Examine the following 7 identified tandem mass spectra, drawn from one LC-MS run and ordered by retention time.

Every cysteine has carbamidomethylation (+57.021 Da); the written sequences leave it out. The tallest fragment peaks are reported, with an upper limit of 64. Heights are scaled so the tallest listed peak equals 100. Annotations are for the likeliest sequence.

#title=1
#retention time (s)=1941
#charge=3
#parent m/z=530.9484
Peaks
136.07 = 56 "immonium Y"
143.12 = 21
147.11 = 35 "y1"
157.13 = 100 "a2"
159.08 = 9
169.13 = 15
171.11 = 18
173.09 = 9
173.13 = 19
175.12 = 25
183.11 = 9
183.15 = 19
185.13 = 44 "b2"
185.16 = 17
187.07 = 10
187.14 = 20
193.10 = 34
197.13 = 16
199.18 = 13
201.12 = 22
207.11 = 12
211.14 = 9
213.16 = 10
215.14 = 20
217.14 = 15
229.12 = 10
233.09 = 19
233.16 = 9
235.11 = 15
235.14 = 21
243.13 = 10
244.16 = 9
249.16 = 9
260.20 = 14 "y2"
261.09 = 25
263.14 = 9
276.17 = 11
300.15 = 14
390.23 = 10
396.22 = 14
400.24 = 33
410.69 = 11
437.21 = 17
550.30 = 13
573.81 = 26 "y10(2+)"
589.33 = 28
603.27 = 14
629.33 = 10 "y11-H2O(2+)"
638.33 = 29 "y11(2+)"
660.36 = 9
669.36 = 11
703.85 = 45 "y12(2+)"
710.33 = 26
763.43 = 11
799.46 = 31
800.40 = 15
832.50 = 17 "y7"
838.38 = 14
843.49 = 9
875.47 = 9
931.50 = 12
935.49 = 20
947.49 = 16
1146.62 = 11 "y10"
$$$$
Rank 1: ALMEANEGYRPVLK
How sure: very likely
Could also be: none close

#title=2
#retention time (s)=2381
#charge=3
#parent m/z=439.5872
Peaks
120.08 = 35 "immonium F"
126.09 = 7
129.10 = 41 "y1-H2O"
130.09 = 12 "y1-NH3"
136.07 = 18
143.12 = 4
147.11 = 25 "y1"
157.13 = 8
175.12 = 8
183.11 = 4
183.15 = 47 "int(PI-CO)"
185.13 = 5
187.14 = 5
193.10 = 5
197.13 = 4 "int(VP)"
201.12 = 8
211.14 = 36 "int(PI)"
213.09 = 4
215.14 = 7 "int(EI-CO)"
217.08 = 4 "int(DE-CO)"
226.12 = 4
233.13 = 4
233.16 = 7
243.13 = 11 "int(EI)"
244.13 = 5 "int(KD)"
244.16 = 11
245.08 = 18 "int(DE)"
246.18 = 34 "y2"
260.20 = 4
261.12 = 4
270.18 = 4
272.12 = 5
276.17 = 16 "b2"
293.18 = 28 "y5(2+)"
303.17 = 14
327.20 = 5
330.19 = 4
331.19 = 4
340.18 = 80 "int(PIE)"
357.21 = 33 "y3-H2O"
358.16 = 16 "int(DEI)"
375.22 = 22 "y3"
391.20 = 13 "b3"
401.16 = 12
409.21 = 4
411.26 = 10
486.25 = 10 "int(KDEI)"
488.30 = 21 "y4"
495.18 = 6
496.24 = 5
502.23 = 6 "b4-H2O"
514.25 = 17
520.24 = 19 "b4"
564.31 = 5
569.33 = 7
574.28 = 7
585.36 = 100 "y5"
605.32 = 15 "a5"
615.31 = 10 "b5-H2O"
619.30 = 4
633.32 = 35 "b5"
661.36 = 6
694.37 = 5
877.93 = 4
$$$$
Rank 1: FKDEIVPIEVK
How sure: near certain
Could also be: none close

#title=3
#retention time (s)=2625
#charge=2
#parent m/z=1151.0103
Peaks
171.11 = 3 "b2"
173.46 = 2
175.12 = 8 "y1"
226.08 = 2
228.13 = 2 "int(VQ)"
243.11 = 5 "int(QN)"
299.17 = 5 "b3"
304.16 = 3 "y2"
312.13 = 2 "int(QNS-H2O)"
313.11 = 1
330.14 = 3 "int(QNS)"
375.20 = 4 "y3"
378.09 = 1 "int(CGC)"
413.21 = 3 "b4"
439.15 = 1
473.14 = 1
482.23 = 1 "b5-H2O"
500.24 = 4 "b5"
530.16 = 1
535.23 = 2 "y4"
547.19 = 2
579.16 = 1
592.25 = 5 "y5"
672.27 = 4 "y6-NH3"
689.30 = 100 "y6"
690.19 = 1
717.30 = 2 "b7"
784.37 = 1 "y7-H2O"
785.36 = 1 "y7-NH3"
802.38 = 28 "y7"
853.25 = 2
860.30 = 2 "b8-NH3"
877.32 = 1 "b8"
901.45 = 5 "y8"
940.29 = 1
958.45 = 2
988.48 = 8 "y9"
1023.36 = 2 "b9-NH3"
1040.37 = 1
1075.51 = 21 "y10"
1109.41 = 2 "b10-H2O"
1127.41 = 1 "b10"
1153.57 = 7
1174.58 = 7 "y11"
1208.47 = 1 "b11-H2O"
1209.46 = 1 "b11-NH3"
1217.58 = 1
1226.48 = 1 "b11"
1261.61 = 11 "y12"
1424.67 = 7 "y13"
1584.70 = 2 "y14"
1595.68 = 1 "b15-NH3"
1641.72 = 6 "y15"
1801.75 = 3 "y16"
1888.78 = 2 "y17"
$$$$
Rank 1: AVQNSCGCYSVSSVLPGCAER
How sure: near certain
Could also be: none close

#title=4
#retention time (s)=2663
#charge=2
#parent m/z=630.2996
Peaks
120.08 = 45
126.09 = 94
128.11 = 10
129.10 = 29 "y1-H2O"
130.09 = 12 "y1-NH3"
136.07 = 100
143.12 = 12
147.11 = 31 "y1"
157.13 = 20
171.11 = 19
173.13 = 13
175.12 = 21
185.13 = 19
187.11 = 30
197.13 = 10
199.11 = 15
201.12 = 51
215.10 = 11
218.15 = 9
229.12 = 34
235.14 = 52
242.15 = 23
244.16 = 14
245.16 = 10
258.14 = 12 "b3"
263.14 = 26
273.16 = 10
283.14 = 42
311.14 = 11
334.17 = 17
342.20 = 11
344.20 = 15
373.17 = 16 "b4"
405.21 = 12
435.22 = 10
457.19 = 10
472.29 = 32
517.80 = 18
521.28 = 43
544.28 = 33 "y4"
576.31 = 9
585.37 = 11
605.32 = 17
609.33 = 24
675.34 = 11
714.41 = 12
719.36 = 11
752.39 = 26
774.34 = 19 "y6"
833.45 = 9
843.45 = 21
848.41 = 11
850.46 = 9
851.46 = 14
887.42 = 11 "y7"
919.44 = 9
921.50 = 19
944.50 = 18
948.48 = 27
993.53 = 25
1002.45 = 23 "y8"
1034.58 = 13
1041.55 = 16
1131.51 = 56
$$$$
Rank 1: SGLDLDDPNWK
How sure: very likely
Could also be: none close

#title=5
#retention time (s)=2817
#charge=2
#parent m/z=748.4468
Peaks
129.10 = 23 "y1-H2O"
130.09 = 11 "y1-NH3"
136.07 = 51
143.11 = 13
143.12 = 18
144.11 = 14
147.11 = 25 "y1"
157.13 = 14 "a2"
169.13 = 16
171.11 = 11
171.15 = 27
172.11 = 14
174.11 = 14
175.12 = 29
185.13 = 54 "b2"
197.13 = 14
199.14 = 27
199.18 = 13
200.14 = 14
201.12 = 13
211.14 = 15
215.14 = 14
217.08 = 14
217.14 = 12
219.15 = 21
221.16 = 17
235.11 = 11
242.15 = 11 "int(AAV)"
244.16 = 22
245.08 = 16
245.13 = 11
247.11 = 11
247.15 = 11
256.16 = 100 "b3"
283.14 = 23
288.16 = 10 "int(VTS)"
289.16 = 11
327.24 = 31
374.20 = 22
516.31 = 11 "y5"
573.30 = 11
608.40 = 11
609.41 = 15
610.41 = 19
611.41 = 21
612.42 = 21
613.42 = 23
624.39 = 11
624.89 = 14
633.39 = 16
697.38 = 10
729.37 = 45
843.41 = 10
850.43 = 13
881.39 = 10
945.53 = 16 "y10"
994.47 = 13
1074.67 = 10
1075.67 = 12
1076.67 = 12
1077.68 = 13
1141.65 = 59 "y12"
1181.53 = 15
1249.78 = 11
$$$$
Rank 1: LAAVPVTSAAVALQGK
How sure: very likely
Could also be: none close

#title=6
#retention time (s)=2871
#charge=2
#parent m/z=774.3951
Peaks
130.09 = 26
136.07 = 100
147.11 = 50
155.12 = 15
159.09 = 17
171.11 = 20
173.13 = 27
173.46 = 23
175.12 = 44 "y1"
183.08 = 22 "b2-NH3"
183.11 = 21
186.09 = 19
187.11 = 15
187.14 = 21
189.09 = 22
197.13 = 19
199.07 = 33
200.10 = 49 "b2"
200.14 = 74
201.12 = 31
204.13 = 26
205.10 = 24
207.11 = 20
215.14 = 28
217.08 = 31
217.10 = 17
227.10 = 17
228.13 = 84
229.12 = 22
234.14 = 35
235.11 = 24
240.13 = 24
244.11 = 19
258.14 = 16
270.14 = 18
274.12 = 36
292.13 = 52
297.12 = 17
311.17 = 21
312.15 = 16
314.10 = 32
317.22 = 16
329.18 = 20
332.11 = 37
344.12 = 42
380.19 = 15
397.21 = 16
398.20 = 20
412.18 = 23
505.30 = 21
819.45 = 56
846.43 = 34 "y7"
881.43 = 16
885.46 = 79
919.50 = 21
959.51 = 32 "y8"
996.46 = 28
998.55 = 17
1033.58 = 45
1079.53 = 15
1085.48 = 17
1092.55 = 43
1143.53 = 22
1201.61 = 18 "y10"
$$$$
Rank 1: AQFNQLTNDLVER
How sure: very likely
Could also be: none close

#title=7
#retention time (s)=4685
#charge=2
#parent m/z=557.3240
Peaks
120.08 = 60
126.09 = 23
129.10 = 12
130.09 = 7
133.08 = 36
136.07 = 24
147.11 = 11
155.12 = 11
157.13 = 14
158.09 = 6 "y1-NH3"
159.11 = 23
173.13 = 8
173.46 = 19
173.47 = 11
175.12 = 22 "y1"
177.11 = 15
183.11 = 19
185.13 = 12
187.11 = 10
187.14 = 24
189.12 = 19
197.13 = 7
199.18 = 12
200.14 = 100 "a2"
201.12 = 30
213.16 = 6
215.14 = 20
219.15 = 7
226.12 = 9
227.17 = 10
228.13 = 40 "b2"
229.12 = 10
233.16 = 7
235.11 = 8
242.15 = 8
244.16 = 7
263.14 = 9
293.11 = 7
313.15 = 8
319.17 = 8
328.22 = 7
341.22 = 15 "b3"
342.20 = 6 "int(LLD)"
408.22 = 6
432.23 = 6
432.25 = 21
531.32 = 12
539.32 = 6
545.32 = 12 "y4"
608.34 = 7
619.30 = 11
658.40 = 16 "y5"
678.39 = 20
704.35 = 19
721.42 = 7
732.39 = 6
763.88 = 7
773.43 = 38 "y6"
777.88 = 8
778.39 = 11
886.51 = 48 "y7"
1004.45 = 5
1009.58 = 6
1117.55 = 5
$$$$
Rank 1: NLLDLLAWR
How sure: near certain
Could also be: none close

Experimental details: Benchmarking of proteomic stable isotope probing: peptides from E. coli grown with defined 13C enrichment (2%, 5%, 50%) were spiked into mouse fecal microbiome peptides at 10:1 or 100:1 ratios, in triplicate. The aim was to assess detection and atom% quantification of labeled peptides in a complex community background. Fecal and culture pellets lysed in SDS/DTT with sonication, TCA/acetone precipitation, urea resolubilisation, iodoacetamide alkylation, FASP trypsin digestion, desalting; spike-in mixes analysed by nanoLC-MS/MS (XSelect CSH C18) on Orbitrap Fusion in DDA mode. The sample: organism: mouse gut microbiome with Escherichia coli spike-in; material: feces peptides spiked with E. coli peptides; treatment: 13C-labeled E. coli peptide spike-in; dose: 50 atom% 13C. Proteins were subjected to digestion with trypsin. Instrument: Orbitrap Fusion (fragmentation by HCD).